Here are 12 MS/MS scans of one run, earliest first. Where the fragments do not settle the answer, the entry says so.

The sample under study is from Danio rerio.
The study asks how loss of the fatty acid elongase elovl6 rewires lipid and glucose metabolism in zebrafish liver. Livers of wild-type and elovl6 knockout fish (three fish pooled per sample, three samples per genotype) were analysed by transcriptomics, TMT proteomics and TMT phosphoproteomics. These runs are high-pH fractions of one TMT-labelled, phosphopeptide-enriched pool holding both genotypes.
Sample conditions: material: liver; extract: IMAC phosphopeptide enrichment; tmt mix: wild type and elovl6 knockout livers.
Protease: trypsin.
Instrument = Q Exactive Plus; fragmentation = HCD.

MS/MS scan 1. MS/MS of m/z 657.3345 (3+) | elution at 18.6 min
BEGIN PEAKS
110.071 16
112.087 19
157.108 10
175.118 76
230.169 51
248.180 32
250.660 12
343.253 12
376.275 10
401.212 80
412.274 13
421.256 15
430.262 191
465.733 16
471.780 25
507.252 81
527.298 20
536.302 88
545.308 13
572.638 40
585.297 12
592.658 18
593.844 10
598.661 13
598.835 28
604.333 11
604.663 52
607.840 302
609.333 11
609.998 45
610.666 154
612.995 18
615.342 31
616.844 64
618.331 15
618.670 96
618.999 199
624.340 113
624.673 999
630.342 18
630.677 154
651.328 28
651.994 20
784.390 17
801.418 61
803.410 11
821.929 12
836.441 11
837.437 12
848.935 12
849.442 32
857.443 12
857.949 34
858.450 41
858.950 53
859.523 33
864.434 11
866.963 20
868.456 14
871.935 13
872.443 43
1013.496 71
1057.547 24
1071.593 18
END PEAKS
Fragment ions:
  112.087 Imm-R-NH3
  157.108 y1-H2O
  175.118 y1
  230.169 tag ion
  250.660 b2^2+
  401.212 b4^2+
  421.256 y5-H2O^2+
  430.262 y5^2+
  465.733 b5^2+
  471.780 y6-H3PO4^2+
  507.252 b6-H3PO4^2+
  536.302 y7-H3PO4^2+
  624.673 prec-H3PO4^3+
  651.328 prec-H2O^3+
  784.390 b4-NH3
  801.418 b4
  859.523 y5
  1013.496 b6-H3PO4
  1071.593 y7-H3PO4
Assignment: (+229.16)-NRWDET(+79.97)PK(+229.16)TER (confident)

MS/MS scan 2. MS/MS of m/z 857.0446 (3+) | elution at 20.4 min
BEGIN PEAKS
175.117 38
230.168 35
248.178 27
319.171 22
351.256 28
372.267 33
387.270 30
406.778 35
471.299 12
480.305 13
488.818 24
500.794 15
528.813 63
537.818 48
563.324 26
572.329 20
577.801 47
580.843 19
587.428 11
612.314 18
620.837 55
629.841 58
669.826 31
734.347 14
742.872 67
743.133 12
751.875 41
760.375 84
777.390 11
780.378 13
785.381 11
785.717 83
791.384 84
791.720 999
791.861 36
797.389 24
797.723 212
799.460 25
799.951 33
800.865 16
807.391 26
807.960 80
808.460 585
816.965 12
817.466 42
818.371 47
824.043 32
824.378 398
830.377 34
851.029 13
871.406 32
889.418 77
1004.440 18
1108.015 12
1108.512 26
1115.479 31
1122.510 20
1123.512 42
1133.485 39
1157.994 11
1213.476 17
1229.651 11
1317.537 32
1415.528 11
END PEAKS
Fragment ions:
  175.117 y1
  230.168 tag ion
  319.171 y3
  372.267 b2^2+
  406.778 b3-H3PO4^2+
  471.299 b4-H3PO4^2+
  528.813 b5-H3PO4^2+
  577.801 b5^2+
  587.428 b1
  612.314 b6-H3PO4^2+
  669.826 b7-H3PO4^2+
  734.347 b8-H3PO4^2+
  760.375 y7
  791.861 b9-H3PO4^2+
  824.378 prec-H3PO4^3+
  851.029 prec-H2O^3+
  871.406 y8-H2O
  889.418 y8
  1004.440 y9
  1115.479 y10-H2O
  1133.485 y10
  1317.537 y12-H3PO4
Assignment: (+229.16)-K(+229.16)RS(+79.97)EDS(+79.97)DEDEPC(+57.02)AISGR (probable)

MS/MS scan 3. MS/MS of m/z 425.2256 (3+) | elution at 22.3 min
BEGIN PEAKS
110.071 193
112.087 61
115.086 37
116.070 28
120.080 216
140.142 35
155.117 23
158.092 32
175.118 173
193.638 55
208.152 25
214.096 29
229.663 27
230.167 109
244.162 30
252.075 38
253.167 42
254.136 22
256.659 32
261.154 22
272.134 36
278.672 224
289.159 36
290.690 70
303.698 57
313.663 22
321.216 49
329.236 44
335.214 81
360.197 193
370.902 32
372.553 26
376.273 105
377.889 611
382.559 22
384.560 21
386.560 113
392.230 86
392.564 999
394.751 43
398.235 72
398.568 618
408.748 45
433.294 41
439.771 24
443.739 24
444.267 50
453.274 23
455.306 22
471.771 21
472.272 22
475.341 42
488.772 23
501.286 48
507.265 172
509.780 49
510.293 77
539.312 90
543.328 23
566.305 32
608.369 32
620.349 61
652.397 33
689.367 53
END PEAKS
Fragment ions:
  112.087 Imm-R-NH3
  120.080 Imm-F
  158.092 y1-NH3
  175.118 y1
  193.638 b1^2+
  244.162 b2^2+
  254.136 y4^2+
  272.134 y2-NH3
  278.672 b3-H3PO4^2+
  289.159 y2
  335.214 b4-H3PO4^2+
  360.197 y3
  392.564 prec-H3PO4^3+
  408.748 b5-H3PO4^2+
  444.267 b6-H3PO4^2+
  501.286 b7-H3PO4^2+
  507.265 y4
  620.349 y5
  689.367 y6-H3PO4
Assignment: (+229.16)-RTS(+79.97)LFANR (probable)

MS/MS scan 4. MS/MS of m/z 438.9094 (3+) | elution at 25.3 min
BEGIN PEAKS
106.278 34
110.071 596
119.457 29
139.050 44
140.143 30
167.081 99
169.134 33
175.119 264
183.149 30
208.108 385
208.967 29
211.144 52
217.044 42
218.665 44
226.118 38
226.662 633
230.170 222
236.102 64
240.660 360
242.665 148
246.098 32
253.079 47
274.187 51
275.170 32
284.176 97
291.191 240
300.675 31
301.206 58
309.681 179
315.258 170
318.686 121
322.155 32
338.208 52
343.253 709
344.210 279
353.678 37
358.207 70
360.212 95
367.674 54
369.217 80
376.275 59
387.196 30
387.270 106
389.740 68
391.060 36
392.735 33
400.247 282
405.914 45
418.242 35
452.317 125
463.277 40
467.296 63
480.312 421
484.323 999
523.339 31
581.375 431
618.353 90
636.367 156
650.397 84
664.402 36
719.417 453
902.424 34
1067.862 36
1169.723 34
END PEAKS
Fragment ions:
  110.071 Imm-H
  175.119 y1
  183.149 internal PL-CO
  211.144 internal PL
  230.170 tag ion
  240.660 b2^2+
  242.665 y4^2+
  274.187 y2
  275.170 b3-H2O^2+
  284.176 b3^2+
  291.191 y5^2+
  315.258 a1
  318.686 b4-H3PO4^2+
  343.253 b1
  367.674 b4^2+
  369.217 y7-H3PO4^2+
  387.270 y3
  452.317 a2
  467.296 y4-NH3
  480.312 b2
  484.323 y4
  581.375 y5
  636.367 b4-H3PO4
  650.397 y6-H3PO4
Assignment: (+229.16)-LHSS(+79.97)PPLVR (probable)

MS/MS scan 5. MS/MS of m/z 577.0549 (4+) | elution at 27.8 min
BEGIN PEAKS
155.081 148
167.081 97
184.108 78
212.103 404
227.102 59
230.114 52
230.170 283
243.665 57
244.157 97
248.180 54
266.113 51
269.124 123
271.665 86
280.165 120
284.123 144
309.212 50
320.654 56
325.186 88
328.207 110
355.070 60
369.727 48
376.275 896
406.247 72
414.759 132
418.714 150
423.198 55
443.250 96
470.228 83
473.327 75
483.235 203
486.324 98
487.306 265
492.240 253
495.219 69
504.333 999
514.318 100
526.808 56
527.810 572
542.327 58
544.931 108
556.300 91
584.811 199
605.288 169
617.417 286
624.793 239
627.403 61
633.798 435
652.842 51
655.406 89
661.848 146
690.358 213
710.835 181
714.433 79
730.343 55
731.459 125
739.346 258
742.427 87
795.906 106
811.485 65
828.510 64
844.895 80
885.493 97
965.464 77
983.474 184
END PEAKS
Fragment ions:
  155.081 internal GP
  184.108 internal PN-CO
  212.103 internal PN
  227.102 internal EP
  230.170 tag ion
  244.157 y2-NH3^2+
  266.113 internal PEG-H2O
  269.124 internal GPN
  271.665 b3-H3PO4^2+
  284.123 internal PEG
  309.212 y3^2+
  320.654 b3^2+
  325.186 internal PNI
  328.207 b4-H3PO4^2+
  376.275 y1
  406.247 y5-NH3^2+
  414.759 y5^2+
  418.714 b5-H2O^2+
  423.198 internal PGGPN
  443.250 b6-H3PO4^2+
  483.235 b6-H2O^2+
  486.324 y2-H2O
  487.306 y2-NH3
  492.240 b6^2+
  495.219 internal PEGPGG
  504.333 y2
  542.327 b3-H3PO4
  556.300 b8-H3PO4^2+
  584.811 b9-H3PO4^2+
  605.288 b8^2+
  617.417 y3
  624.793 b9-H2O^2+
  633.798 b9^2+
  655.406 b4-H3PO4
  661.848 b11-H3PO4^2+
  690.358 b12-H3PO4^2+
  710.835 b11^2+
  714.433 y4-NH3
  730.343 b12-H2O^2+
  731.459 y4
  739.346 b12^2+
  795.906 b14-H3PO4^2+
  811.485 y5-NH3
  828.510 y5
  844.895 b14^2+
  885.493 b6-H3PO4
  965.464 b16^2+
  983.474 b6
Assignment: (+229.16)-RSS(+79.97)ITEPEGPGGPNIQK(+229.16) (possible); alternatively (+229.16)-RS(+79.97)SITEPEGPGGPNIQK(+229.16) (possible)
The peaks do not settle the modification site.

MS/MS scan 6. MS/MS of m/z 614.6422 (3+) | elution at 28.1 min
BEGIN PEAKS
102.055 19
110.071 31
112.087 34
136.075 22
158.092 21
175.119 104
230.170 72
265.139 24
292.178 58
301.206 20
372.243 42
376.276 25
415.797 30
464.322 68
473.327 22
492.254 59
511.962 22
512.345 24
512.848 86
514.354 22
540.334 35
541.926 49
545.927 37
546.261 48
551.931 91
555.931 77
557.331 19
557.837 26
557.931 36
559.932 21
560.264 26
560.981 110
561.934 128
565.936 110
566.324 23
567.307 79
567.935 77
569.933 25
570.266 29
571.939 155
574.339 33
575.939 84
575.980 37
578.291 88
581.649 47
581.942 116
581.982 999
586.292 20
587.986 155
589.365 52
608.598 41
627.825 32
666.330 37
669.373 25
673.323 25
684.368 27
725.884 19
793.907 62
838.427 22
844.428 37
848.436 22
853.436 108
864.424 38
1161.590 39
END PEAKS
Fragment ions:
  112.087 Imm-R-NH3
  158.092 y1-NH3
  175.119 y1
  230.170 tag ion
  292.178 b4-H3PO4^2+
  301.206 b1
  578.291 b9-H3PO4^2+
  581.982 prec-H3PO4^3+
  589.365 y5
  627.825 b10-H3PO4^2+
  684.368 b11-H3PO4^2+
  864.424 y7
  1161.590 y10
Assignment: (+229.16)-AGS(+79.97)RPTVC(+57.02)DVITTR (confident)

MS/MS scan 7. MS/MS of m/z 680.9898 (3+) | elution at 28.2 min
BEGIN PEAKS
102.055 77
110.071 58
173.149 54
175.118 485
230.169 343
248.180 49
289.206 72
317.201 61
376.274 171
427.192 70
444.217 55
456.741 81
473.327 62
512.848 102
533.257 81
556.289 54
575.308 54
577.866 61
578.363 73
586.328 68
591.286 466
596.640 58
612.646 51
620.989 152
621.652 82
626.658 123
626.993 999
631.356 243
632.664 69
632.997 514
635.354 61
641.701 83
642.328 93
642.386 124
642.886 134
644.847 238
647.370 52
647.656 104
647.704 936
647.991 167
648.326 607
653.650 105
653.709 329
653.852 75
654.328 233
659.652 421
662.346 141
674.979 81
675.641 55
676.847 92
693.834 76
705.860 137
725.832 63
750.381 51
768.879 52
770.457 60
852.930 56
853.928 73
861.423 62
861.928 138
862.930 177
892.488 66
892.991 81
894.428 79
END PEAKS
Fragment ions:
  175.118 y1
  230.169 tag ion
  289.206 a1
  317.201 b1
  427.192 y4-NH3
  444.217 y4
  533.257 b3-H3PO4
  591.286 y5
  648.326 prec-H3PO4^3+
  659.652 prec-CH4SO^3+
  662.346 y9^2+
  674.979 prec-H2O^3+
  676.847 b8-H3PO4^2+
  705.860 y10^2+
  725.832 b8^2+
  750.381 b9-H3PO4^2+
Assignment: (+229.16)-SM(+15.99)S(+79.97)SPK(+229.16)YDFPGDR (likely); alternatively (+229.16)-SM(+15.99)SS(+79.97)PK(+229.16)YDFPGDR (unlikely); alternatively (+229.16)-S(+79.97)M(+15.99)SSPK(+229.16)YDFPGDR (unlikely)
The peaks do not settle the modification site.

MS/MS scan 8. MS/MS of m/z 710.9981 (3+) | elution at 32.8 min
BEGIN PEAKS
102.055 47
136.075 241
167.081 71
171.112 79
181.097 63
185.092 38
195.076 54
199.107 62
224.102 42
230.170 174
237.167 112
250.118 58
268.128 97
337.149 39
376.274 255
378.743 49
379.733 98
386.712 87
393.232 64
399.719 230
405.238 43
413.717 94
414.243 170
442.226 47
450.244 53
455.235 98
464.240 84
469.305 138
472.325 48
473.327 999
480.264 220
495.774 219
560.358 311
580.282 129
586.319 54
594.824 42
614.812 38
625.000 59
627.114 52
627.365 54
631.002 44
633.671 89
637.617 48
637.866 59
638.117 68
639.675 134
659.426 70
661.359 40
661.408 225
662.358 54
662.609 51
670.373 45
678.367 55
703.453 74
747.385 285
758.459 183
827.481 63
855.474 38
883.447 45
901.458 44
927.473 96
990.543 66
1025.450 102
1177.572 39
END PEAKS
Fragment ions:
  136.075 Imm-Y
  167.081 internal SP-H2O
  171.112 internal PT-CO
  181.097 internal PT-H2O
  185.092 internal SP
  199.107 internal PT
  230.170 tag ion
  237.167 y2^2+
  376.274 y1
  379.733 y5^2+
  393.232 b1
  414.243 y6-H3PO4^2+
  473.327 y2
  480.264 b2
  495.774 y7-H3PO4^2+
  560.358 y3
  594.824 y9-H3PO4^2+
  661.408 y4
  678.367 b4
  747.385 b5-H3PO4
  758.459 y5
  827.481 y6-H3PO4
  990.543 y7-H3PO4
  1025.450 b7-H2O
Assignment: (+229.16)-YSPTS(+79.97)PTYS(+79.97)PTSPK(+229.16) (confident)

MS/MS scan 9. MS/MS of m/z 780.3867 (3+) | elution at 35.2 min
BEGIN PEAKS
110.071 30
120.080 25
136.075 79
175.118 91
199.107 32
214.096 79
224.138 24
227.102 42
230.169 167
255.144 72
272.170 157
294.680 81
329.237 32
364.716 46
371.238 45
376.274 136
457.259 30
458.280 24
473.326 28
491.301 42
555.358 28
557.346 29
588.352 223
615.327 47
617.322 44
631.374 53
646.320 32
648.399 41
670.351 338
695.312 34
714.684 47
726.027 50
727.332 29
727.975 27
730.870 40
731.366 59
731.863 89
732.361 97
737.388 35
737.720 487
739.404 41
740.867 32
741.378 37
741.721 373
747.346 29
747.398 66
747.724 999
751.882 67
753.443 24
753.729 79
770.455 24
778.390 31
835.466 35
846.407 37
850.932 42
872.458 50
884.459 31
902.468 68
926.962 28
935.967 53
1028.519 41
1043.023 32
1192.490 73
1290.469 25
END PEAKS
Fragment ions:
  136.075 Imm-Y
  175.118 y1
  199.107 internal PT
  230.169 tag ion
  255.144 y2-NH3
  272.170 y2
  329.237 b1
  364.716 b4-NH3^2+
  371.238 y3
  631.374 b3-NH3
  648.399 b3
  670.351 b10^2+
  739.404 y7-H3PO4
  747.724 prec-H3PO4^3+
  751.882 b11^2+
  850.932 b13^2+
  902.468 y8-H3PO4
  935.967 b15-H3PO4^2+
Assignment: (+229.16)-VYRPPPGPMDYPTS(+79.97)TVPR (possible); alternatively (+229.16)-VYRPPPGPMDYPTST(+79.97)VPR (unlikely); alternatively (+229.16)-VYRPPPGPMDYPT(+79.97)STVPR (unlikely)
The peaks do not settle the modification site.

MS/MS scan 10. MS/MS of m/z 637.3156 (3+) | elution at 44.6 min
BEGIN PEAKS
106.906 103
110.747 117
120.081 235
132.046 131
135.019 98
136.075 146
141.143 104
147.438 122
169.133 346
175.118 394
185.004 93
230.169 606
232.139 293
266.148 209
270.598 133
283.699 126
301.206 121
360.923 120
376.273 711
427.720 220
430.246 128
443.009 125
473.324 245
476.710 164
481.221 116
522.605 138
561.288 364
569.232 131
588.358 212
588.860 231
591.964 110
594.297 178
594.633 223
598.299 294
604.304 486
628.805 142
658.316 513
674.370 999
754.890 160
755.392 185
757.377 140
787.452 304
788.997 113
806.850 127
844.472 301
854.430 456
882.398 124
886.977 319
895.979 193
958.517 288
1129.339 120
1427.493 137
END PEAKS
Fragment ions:
  175.118 y1
  230.169 tag ion
  232.139 y2
  427.720 y8-H3PO4^2+
  430.246 b2
  476.710 y8^2+
  561.288 b3
  658.316 y6-H3PO4
  674.370 b4
  757.377 y7-H3PO4
  787.452 b5
  844.472 b6
  854.430 y8-H3PO4
  958.517 b7
Assignment: (+229.16)-EAMLLGNPVES(+79.97)IDGR (confident)

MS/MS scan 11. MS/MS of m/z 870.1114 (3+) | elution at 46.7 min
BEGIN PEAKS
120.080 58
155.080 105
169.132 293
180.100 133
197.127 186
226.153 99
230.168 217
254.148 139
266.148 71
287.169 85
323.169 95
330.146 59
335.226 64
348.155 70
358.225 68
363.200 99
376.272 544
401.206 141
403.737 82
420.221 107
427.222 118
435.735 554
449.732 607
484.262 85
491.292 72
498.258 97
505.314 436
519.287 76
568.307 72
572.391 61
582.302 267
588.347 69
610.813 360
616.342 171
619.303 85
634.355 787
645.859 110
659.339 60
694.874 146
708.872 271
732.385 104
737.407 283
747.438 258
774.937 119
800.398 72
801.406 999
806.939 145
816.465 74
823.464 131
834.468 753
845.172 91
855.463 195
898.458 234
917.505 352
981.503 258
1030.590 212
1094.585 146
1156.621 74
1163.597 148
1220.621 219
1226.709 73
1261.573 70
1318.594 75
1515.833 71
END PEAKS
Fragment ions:
  155.080 internal GP
  169.132 internal PV-CO
  197.127 internal PV
  230.168 tag ion
  254.148 internal GPV
  266.148 internal PPA
  323.169 internal PPAG
  330.146 internal IM(+15.99)S-H2O
  348.155 internal IM(+15.99)S
  358.225 b1
  363.200 internal PPPA
  376.272 y1
  420.221 internal PPPAG
  505.314 y2
  519.287 internal PPAGPV
  616.342 y3-H2O
  619.303 b3
  634.355 y3
  645.859 y9^2+
  732.385 b4
  747.438 y4
  774.937 y13-CH4SO^2+
  801.406 b5-H3PO4
  806.939 y13^2+
  816.465 y5-H2O
  823.464 y14-CH4SO^2+
  834.468 y5
  855.463 y14^2+
  898.458 b6-H3PO4
  917.505 y6-CH4SO
  981.503 y6
  1030.590 y7-CH4SO
  1094.585 y7
  1163.597 b9-H3PO4
  1220.621 b10-H3PO4
  1226.709 y9-CH4SO
  1261.573 b9
  1318.594 b10
Assignment: (+229.16)-QM(+15.99)NLS(+79.97)PPPAGPVIM(+15.99)SIEEK(+229.16) (confident)

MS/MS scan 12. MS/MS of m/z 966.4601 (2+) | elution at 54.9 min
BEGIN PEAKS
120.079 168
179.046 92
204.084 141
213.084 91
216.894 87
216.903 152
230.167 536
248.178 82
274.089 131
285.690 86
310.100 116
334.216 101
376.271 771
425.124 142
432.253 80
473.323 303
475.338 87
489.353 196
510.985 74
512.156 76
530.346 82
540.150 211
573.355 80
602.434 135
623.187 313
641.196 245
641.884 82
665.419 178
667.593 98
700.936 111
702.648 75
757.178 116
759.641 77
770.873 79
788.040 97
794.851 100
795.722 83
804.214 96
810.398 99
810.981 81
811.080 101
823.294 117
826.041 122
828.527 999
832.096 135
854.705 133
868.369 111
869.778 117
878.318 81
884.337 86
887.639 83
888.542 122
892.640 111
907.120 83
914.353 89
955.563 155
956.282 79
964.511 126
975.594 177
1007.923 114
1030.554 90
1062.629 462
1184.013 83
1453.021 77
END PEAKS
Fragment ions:
  120.079 Imm-F
  230.167 tag ion
  376.271 y1
  489.353 y2
  602.434 y3
  757.178 b6
  828.527 y5
  975.594 y6
  1062.629 y7
Assignment: (+42.01)-SS(+79.97)EDDTISFPELIK(+229.16) (possible); alternatively (+42.01)-S(+79.97)SEDDTISFPELIK(+229.16) (possible); alternatively (+42.01)-SSEDDT(+79.97)ISFPELIK(+229.16) (unlikely)
The peaks do not settle the modification site.